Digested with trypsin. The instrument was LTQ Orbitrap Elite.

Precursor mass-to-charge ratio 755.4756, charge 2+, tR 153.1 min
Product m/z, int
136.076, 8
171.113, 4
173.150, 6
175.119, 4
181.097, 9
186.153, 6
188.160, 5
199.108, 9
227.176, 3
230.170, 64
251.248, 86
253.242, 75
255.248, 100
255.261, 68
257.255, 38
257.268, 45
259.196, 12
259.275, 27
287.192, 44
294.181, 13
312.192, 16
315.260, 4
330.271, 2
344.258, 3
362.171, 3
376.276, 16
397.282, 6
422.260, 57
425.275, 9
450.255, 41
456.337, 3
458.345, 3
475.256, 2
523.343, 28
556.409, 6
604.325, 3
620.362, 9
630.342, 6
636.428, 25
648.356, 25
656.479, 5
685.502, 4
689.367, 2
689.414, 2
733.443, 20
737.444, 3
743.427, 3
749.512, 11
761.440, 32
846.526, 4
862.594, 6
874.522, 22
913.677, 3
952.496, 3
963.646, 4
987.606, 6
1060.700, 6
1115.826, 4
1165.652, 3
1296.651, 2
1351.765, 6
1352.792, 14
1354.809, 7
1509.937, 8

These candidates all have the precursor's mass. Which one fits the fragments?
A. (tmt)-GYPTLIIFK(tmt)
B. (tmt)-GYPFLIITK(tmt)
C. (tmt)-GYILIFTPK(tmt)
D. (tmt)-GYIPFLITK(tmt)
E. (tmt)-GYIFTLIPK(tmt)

Option A, (tmt)-GYPTLIIFK(tmt). Match counts for b and y ions: 13 for A, 5 for B, 4 for C, 4 for D and 4 for E.

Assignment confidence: firm, 99%
Interpreted peaks: 136.076 -> immonium Y, 230.170 -> intact tag, 259.196 -> a1, 287.192 -> b1, 294.181 -> PTL-H2O internal, 312.192 -> PTL internal, 362.171 -> YPT internal, 376.276 -> y1, 422.260 -> a2, 425.275 -> PTLI internal, 450.255 -> b2, 475.256 -> YPTL internal, 523.343 -> y2, 620.362 -> a4, 630.342 -> b4-H2O, 636.428 -> y3, 648.356 -> b4, 733.443 -> a5, 743.427 -> b5-H2O, 749.512 -> y4, 761.440 -> b5, 846.526 -> a6, 862.594 -> y5, 874.522 -> b6, 963.646 -> y6, 987.606 -> b7, 1060.700 -> y7, 1509.937 -> precursor